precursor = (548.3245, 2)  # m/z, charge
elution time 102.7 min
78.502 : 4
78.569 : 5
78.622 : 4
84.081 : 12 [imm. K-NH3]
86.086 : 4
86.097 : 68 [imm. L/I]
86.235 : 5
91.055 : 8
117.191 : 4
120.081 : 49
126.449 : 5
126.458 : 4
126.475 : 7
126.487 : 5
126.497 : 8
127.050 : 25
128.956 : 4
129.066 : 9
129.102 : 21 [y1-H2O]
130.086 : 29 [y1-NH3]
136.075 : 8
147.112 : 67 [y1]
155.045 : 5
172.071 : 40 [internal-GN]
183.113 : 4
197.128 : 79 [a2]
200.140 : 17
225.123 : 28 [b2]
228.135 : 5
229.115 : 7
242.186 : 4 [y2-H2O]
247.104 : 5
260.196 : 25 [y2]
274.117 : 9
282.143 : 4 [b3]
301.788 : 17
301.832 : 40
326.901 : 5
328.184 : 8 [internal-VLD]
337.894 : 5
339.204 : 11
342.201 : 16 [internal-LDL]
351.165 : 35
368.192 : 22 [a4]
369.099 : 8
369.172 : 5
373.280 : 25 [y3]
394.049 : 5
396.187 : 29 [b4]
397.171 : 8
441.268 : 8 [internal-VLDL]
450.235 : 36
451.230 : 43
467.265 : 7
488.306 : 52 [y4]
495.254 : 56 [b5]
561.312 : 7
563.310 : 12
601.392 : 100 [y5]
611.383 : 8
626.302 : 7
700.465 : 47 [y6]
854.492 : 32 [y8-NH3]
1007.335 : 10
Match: (pyro)-QIGNVLDLIK (high)
Mass error: +0.8 ppm
Bonds covered: 8 of 9
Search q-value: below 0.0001
From protein: Exocyst complex component Sec8 (SMACR_04404, A0A8S8ZPU4)
Location: 82-91
Protein's organism: Sordaria macrospora
Residues the ladder does not order: Q1-I2

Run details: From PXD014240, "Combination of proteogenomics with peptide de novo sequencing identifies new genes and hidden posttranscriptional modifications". Taxon: Sordaria macrospora. Recorded for this sample: strain: R19027 (wild type); genotype: wild type; genome: PRJNA391581; material: mycelium; time: 7 days; medium: BMM liquid medium; method: trypsin digestion, pH 8. The peptides come from proteins digested with trypsin.